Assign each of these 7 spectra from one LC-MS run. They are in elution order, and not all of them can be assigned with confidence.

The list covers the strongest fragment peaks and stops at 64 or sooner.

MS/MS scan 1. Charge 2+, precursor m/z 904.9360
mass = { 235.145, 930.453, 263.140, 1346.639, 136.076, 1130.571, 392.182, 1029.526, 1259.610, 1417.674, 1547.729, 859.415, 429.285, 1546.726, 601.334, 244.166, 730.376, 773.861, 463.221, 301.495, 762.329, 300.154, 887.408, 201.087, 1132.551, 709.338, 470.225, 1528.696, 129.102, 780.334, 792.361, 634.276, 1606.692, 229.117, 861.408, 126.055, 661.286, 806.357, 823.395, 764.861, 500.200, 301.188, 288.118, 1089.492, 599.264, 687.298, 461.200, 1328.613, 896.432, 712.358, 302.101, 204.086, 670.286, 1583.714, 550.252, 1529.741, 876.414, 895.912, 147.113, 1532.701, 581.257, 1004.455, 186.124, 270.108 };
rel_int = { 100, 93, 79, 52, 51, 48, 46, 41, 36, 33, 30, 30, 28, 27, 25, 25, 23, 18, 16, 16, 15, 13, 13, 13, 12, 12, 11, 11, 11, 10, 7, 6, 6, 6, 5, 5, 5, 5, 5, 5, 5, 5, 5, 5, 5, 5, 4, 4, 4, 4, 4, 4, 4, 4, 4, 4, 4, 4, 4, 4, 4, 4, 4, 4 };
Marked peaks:
235.145  a2
930.453  y8
263.140  b2
1346.639  y12
136.076  imm. Y
1130.571  y10
392.182  b3
1029.526  y9
1259.610  y11
1417.674  y13
1547.729  y14 13C
859.415  y7
429.285  y3
1546.726  y14
601.334  y5
244.166  y2
730.376  y6
773.861  y14++
463.221  b4
762.329  b7-H2O
300.154  internal-VEA
201.087  internal-EA
709.338  y13++
1528.696  y14-H2O
129.102  y1-H2O
780.334  b7
229.117  internal-VE
861.408  b8-H2O
661.286  b6-H2O
823.395  y15++
764.861  y14-H2O++
288.118  internal-EAS
1328.613  y12-H2O
896.432  precursor-NH3++
712.358  y6-H2O
550.252  b5
895.912  precursor-H2O++
147.113  y1
270.108  internal-EAS-H2O
Potential peptides: {"YVEASETVAEEGDK(cam)PK": 0.40}

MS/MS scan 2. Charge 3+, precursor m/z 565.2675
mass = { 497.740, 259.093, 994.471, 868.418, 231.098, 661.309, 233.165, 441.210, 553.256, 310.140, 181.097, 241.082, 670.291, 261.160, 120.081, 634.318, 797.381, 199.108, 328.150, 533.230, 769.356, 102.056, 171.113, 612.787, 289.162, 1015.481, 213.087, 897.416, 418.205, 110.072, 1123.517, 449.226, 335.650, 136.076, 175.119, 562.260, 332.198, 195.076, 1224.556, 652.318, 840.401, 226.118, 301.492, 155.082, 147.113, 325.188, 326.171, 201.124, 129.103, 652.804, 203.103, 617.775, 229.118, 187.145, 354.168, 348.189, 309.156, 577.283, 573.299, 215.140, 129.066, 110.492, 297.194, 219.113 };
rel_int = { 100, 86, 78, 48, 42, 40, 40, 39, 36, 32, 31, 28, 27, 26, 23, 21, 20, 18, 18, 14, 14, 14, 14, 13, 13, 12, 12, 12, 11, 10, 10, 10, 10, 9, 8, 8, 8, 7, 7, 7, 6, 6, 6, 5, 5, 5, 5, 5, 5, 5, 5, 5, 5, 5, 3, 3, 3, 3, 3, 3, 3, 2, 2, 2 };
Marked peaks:
497.740  y9++
259.093  b2
994.471  y9
231.098  a2
661.309  y12++
441.210  y12+++
553.256  y10-H2O++
310.140  internal-PTE-H2O
181.097  internal-PT-H2O
241.082  b2-H2O
670.291  y5
199.108  internal-PT
328.150  internal-PTE
533.230  y4
769.356  y6
102.056  a1
171.113  internal-AV
612.787  y11++
289.162  y2
897.416  y8
418.205  y3
110.072  imm. H
1123.517  y10
335.650  y5++
175.119  y1
562.260  y10++
1224.556  y11
840.401  y7
226.118  internal-PGA
155.082  internal-PG
325.188  internal-PGAV
652.804  y12-NH3++
354.168  b3-H2O
129.066  internal-GA
Potential peptides: {"EEIPTEPGAVHDENR as its M+1 isotope": 0.99}
Share of listed intensity explained: 71%
Cleavages seen: 13 of 14
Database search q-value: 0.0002
Source protein: Zinc finger family member 767 (ZNF767, A0A8V1ADJ0)

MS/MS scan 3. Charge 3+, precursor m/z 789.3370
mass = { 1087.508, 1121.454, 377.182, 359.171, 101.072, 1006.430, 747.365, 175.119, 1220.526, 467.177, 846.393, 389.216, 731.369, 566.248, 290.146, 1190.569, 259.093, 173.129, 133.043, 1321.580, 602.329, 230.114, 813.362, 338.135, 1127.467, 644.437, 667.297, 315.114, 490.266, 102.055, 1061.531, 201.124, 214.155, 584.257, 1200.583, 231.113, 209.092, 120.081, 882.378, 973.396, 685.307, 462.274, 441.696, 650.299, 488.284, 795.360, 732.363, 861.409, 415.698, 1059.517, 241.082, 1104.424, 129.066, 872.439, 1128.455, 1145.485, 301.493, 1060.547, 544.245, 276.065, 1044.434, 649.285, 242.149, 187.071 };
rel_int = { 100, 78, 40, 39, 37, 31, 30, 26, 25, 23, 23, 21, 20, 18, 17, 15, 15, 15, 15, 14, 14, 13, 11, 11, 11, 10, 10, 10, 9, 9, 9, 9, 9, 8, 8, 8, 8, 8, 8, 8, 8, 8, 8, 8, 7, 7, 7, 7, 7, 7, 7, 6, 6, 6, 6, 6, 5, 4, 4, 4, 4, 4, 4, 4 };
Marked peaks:
1121.454  y9
101.072  imm. Q
1006.430  y8
175.119  y1
1220.526  y10
467.177  b4-H2O
846.393  y7
389.216  y3
731.369  y6
566.248  b5-H2O
290.146  y2
259.093  internal-EE
173.129  internal-VT-CO
133.043  imm. C(cam)
1321.580  y11
602.329  y5
230.114  internal-TQ
813.362  b7
338.135  b3-H2O
1127.467  b10-H2O
667.297  b6-H2O
102.055  a1
201.124  internal-VT
584.257  b5
209.092  b2-H2O
882.378  y15-H2O++
973.396  b8
685.307  b6
488.284  y4
795.360  b7-H2O
241.082  internal-EE-H2O
1104.424  y9-NH3
1128.455  b10-NH3
1145.485  b10
276.065  internal-DC(cam)
1044.434  b9
Potential peptides: {"EPEEVTQC(cam)ATVDC(cam)DENVVDR as its M+1 isotope": 0.99}
Share of listed intensity explained: 59%
Cleavages seen: 15 of 19
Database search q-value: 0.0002

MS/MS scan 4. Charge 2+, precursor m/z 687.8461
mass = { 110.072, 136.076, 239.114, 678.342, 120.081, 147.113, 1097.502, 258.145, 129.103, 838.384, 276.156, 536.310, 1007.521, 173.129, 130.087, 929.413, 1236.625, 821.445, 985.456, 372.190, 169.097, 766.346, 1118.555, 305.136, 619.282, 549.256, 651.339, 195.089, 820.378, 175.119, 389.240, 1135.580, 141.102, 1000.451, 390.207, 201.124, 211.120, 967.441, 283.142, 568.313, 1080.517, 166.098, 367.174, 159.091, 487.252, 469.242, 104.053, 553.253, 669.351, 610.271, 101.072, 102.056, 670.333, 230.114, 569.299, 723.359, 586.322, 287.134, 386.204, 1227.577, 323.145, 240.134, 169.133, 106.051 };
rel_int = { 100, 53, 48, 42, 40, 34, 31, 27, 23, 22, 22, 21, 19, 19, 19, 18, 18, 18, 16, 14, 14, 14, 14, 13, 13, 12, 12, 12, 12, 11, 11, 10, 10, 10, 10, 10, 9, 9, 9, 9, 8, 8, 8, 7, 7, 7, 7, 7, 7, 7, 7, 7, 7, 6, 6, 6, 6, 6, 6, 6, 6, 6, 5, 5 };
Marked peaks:
110.072  imm. H
239.114  b2
678.342  precursor-H2O++
120.081  imm. F
147.113  y1
258.145  y2-H2O
129.103  y1-H2O
838.384  b7
276.156  y2
536.310  y4
1007.521  y8
130.087  y1-NH3
1236.625  y10
821.445  y7
985.456  b8
1118.555  y9-NH3
651.339  y5
820.378  b7-H2O
389.240  y3
1135.580  y9
211.120  a2
967.441  b8-H2O
1080.517  b9-H2O
367.174  b3
159.091  imm. W
553.253  b4
610.271  b5
101.072  imm. Q
102.056  imm. E
230.114  internal-TQ
723.359  b6
1227.577  b10
Potential peptides: {"HTQWGIDFLEK as its M+1 isotope": 0.99}
Share of listed intensity explained: 62%
Cleavages seen: 10 of 10
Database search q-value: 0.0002
Source protein: Formin-binding protein 1-like (FNBP1L, A0A8V0ZIW4)

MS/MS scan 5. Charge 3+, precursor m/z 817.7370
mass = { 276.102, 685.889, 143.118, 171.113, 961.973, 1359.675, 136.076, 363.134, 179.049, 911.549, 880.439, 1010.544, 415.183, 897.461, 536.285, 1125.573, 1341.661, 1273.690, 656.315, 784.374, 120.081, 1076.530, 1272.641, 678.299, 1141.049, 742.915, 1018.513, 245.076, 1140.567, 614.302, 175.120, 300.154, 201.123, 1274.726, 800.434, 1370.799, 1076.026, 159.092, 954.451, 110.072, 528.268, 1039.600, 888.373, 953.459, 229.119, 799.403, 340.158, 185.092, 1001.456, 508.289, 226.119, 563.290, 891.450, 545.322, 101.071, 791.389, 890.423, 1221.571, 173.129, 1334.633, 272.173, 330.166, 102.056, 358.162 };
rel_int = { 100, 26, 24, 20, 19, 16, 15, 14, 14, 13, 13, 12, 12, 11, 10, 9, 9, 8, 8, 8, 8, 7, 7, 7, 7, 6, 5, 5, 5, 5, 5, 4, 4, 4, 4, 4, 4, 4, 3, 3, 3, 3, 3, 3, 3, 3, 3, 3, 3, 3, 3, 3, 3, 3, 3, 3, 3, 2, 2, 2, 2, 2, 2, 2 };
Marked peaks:
685.889  y12++
143.118  a2
171.113  b2
961.973  y16++
136.076  imm. Y
911.549  y8
880.439  y15++
415.183  b4
1076.530  y18++ 13C
742.915  y13++
1018.513  y17++
175.120  y1
300.154  b3
800.434  y14++
1076.026  y18++
159.092  imm. W
110.072  imm. H
528.268  b5
1039.600  y9
953.459  b17++
545.322  y4
101.071  imm. Q
102.056  imm. E
358.162  internal-EDI
Potential peptides: {"AVEDIYC(cam)DNPPHQPVAVALWR as its M+1 isotope": 0.99}
Share of listed intensity explained: 39%
Cleavages seen: 12 of 20
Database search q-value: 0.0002
Source protein: NADH dehydrogenase (ubiquinone) complex I, assembly factor 6 (NDUFAF6, A0A1D5PQC5)

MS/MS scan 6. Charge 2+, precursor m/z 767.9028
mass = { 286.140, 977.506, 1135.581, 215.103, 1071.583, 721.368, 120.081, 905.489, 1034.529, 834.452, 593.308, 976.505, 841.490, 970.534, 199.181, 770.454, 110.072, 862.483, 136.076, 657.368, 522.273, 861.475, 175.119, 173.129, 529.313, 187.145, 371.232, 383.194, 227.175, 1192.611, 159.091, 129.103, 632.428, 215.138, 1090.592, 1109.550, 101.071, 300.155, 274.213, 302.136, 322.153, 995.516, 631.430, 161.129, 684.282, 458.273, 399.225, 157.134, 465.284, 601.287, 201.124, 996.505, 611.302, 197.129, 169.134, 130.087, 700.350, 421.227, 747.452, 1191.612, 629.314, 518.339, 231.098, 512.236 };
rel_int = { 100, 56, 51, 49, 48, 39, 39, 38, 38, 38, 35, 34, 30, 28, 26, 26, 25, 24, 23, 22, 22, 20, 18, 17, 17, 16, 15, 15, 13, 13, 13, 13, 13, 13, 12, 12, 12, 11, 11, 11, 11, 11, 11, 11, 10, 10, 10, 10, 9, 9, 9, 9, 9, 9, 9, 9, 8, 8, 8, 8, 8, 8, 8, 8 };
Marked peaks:
286.140  b3
1135.581  y10
215.103  b2
1071.583  y10-CH4SO
721.368  y6
905.489  y8
1034.529  y9
834.452  y7
593.308  y5
841.490  y8-CH4SO
970.534  y9-CH4SO
770.454  y7-CH4SO
657.368  y6-CH4SO
522.273  y4
175.119  y1
529.313  y5-CH4SO
371.232  a4
101.071  imm. Q
300.155  internal-DAL
302.136  internal-TEA
322.153  y2
995.516  b10-NH3
458.273  y4-CH4SO
399.225  b4
611.302  b6-H2O
700.350  b7
421.227  y3
629.314  b6
Potential peptides: {"VDALTEALQATVM(ox)R as its M+1 isotope": 0.99}
Share of listed intensity explained: 57%
Cleavages seen: 12 of 13
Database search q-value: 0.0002
Source protein: Ubiquitin associated and SH3 domain containing B (UBASH3B, A0A8V1ABG4)

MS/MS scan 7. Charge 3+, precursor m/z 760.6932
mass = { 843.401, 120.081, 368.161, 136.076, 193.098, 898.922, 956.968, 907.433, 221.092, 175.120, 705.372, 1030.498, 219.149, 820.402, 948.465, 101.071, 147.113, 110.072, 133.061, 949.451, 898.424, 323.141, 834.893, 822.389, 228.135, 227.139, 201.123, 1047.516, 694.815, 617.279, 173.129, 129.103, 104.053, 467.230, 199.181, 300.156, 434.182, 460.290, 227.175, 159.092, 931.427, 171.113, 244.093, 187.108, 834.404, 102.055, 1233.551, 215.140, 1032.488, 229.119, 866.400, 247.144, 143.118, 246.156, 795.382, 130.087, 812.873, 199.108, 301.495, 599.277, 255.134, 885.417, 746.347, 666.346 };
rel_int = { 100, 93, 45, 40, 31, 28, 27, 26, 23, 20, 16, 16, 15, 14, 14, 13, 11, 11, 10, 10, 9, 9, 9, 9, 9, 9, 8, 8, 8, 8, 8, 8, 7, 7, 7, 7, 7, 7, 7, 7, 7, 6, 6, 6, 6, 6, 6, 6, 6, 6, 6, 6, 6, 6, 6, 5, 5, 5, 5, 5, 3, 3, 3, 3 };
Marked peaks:
843.401  y15++
120.081  imm. F
368.161  b3
136.076  imm. Y
193.098  a2
898.922  y16-NH3++
956.968  y17++
907.433  y16++
221.092  b2
175.120  y1
705.372  y6
1030.498  y18++
219.149  internal-FV-CO
820.402  y7
948.465  y8
101.071  imm. Q
898.424  y16-H2O++
834.893  y15-NH3++
228.135  internal-VQ
201.123  internal-TV
1047.516  y9
694.815  y12++
173.129  internal-TV-CO
104.053  imm. M
467.230  b4
460.290  y4
931.427  y8-NH3
171.113  internal-PT-CO
244.093  internal-QD
834.404  y15-H2O++
1233.551  b11
215.140  internal-TI
247.144  internal-FV
246.156  y2
199.108  internal-PT
Potential peptides: {"GYFVQPTVFGDVQDNMTIAR plus a sodium ion in place of a proton (+21.982 Da), site not determined": 0.90}
Source protein: aldehyde dehydrogenase (NAD(+)) (ALDH2, A0A8V1ABW8)

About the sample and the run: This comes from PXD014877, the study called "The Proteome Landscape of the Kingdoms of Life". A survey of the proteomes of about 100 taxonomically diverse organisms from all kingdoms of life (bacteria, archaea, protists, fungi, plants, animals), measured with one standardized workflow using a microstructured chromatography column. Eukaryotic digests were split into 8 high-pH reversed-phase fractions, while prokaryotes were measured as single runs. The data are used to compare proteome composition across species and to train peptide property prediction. Recorded for this sample: organism: Gallus gallus; fraction: high-pH fraction 7. Proteolytic enzyme: trypsin. Tandem mass spectra were obtained on Q Exactive by means of HCD fragmentation.